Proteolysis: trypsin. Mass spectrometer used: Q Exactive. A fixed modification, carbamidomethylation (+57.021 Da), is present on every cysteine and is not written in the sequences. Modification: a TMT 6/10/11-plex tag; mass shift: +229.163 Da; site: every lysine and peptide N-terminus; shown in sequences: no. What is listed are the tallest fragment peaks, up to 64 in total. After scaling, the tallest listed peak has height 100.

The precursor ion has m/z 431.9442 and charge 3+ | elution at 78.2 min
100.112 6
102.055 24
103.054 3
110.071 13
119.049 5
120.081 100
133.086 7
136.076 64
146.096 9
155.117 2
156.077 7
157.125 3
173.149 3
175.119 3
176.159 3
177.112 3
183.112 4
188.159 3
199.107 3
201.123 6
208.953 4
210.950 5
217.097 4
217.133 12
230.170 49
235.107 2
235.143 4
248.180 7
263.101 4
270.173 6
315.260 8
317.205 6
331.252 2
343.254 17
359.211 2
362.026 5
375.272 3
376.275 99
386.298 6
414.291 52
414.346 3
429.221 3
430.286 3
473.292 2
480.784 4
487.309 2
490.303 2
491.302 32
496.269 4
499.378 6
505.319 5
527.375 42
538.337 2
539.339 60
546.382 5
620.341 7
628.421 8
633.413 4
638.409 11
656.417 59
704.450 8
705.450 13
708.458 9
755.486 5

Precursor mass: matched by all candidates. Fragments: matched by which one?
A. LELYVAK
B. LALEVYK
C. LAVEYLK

It's B: LALEVYK. Matching the b and y ions to the spectrum gives 3 for A, 9 for B and 3 for C.

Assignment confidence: very strong
Identified fragments:
immonium E 102.055
immonium Y 136.076
tag ion 230.170
y2^2+ 270.173
a1 315.260
b1 343.254
y1 376.275
a2 386.298
b2 414.291
a3 499.378
b3 527.375
y2 539.339
a4 628.421
y3 638.409
b4 656.417
b5 755.486